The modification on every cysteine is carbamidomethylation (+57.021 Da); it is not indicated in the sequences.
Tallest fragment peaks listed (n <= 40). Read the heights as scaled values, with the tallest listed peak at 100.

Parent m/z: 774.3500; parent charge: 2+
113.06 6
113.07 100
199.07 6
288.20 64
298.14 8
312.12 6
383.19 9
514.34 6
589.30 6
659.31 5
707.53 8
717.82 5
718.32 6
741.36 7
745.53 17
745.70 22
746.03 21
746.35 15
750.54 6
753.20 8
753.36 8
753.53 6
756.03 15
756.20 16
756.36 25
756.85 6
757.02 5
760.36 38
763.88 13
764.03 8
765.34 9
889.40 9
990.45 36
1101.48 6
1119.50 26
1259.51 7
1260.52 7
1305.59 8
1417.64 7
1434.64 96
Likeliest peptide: (ac)-AESVETEGNGEDLR
P(correct): 90%
Mods: acetylation on the N-terminus
Elemental formula: C61H98N18O29
Monoisotopic mass: 1546.6747 Da
Matched intensity: 46%
Bond coverage: 8 of 13
From protein: RWD domain-containing protein 2A (RWDD2A, Q9UIY3)
Position in protein: 224-237
Observed mass: 1546.685 Da
Order not shown by the fragments: S3-V4, G8-N9, G10-D12, L13-R14
Peaks accounted for:
y2	288.20
b3-H2O	312.12
y5	589.30
y13^2+	717.82
y13^2+ M+1	718.32
y7	760.36
parent-H2O^2+	765.34
y8	889.40
y9	990.45
y10-H2O	1101.48
y10	1119.50
y12	1305.59
y13	1434.64

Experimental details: Material from Homo sapiens was analysed. How were the ions fragmented? By HCD.